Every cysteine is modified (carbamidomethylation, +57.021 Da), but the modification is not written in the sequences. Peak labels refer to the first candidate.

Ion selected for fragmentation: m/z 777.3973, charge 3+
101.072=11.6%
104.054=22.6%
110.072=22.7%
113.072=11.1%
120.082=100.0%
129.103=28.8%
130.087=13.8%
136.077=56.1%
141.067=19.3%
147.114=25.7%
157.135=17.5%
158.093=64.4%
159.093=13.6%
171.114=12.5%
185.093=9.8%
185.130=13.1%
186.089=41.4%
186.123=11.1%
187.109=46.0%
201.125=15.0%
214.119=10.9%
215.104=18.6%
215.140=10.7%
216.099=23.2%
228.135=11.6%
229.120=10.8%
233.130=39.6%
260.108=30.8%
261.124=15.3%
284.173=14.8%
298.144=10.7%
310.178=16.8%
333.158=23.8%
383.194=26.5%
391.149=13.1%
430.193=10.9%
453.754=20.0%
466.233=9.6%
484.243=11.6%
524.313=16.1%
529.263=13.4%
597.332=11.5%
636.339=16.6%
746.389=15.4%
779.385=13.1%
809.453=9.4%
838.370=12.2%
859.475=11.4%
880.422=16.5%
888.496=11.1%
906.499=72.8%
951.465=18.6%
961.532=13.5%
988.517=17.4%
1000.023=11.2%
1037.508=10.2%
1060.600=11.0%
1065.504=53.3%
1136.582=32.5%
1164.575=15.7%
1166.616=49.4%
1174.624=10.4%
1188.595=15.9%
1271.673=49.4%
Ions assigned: immonium F (120.082); y(8) (906.499); a(2) (158.093); immonium Y (136.077); b(10) (1065.504); y(10) (1166.616); b(2) (186.089); int(PY-CO) (233.130); a(11) (1136.582); y(1)-H2O (129.103); int(PGLD) (383.194); y(1) (147.114); b(3) (333.158); y(8)^2 (453.754); b(9) (951.465); int(AL-CO) (157.135); y(2) (310.178); y(4) (524.313); b(11) (1164.575); int(PY) (261.124); int(LD-CO) (201.125); y(1)-NH3 (130.087); int(AL) (185.130); int(GL) (171.114); b(8) (838.370); int(LN) (228.135); int(PGLDT) (484.243); int(PGLDTL) (597.332); y(8)-H2O (888.496); int(NV-CO) (186.123); int(NV) (214.119); int(LD) (229.120); int(TL) (215.140); a(10) (1037.508); int(SP) (185.093); y(7) (809.453)
Best candidate: NAFSPDALLNVPYPGLDTLYK + a sodium ion in place of a proton (+21.982 Da) (site open) (highly likely)
Precursor neutral mass: 2329.170 Da

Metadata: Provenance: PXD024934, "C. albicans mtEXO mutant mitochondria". Sample organism: Candida albicans. Recorded for this sample: material: isolated mitochondria; extract: FASP trypsin digest. Proteins were digested with trypsin. Data were collected with HCD fragmentation on LTQ Orbitrap Elite.